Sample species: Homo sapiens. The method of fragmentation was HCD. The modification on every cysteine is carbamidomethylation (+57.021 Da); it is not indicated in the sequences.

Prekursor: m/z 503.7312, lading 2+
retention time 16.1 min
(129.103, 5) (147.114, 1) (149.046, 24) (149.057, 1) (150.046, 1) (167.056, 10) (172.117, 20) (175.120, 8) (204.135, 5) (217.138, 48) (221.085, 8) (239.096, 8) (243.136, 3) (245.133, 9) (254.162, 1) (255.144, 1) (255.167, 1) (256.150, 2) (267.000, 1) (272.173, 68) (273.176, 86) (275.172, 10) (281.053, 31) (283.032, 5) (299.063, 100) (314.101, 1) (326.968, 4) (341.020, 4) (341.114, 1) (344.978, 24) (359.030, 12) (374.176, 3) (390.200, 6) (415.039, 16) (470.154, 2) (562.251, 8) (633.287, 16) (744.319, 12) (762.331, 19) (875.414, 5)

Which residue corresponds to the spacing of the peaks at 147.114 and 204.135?
A gap of 57.021 fits glycine (G), residue mass 57.021.

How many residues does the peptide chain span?
10 residues.

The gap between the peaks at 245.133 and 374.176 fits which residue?
The peaks are 129.043 apart, matching glutamate (E) with residue mass 129.043.

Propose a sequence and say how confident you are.
MLEAGDDAGK
P(correct): 99%
Also possible: n/a

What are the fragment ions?
y1 (147.114) | y2 (204.135) | y3 (275.172) | y4 (390.200) | y6 (562.251) | y7 (633.287) | y8 (762.331) | y9 (875.414) | b2 (245.133) | b3 (374.176) | y1-H2O (129.103) | y8-H2O (744.319) | a2 (217.138)